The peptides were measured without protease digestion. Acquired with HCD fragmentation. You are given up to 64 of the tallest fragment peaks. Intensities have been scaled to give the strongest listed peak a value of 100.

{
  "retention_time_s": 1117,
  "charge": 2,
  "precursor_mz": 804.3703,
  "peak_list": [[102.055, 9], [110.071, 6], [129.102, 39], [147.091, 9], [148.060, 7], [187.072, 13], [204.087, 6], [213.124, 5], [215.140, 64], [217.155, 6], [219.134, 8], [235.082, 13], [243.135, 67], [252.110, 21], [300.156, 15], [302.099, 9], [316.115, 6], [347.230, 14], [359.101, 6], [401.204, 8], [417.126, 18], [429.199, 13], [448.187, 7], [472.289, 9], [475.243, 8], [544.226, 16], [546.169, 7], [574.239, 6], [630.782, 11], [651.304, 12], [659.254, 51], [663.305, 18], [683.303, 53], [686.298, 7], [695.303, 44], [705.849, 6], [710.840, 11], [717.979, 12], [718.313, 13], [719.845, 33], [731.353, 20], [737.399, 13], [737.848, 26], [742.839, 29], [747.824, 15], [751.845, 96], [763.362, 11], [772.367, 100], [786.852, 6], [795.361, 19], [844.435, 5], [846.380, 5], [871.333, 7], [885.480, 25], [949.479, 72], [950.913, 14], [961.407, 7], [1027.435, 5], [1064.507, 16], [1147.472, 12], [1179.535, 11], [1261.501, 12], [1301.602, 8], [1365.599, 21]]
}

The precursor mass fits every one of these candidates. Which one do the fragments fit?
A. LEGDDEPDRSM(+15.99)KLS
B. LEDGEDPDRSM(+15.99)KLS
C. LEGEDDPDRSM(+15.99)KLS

C: LEGEDDPDRSM(+15.99)KLS.

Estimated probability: 99%
Ions assigned: 102.055 Imm-E; 187.072 int EG; 215.140 a2; 219.134 y2; 243.135 b2; 300.156 b3; 302.099 int GED; 316.115 int EGE; 347.230 y3; 401.204 a4; 417.126 int GEDD; 429.199 b4; 475.243 y8^2; 544.226 b5; 651.304 y12-CH4SO^2; 659.254 b6; 683.303 y12^2; 686.298 b12-H2O^2; 695.303 b12^2; 731.353 int PDRSM(+15.99)K; 737.399 y6; 742.839 b13-H2O^2; 747.824 y13^2; 751.845 b13^2; 772.367 prec-CH4SO^2; 795.361 prec-H2O^2; 871.333 b8; 885.480 y8-CH4SO; 949.479 y8; 1027.435 b9; 1064.507 y9; 1179.535 y10; 1261.501 b11; 1301.602 y12-CH4SO; 1365.599 y12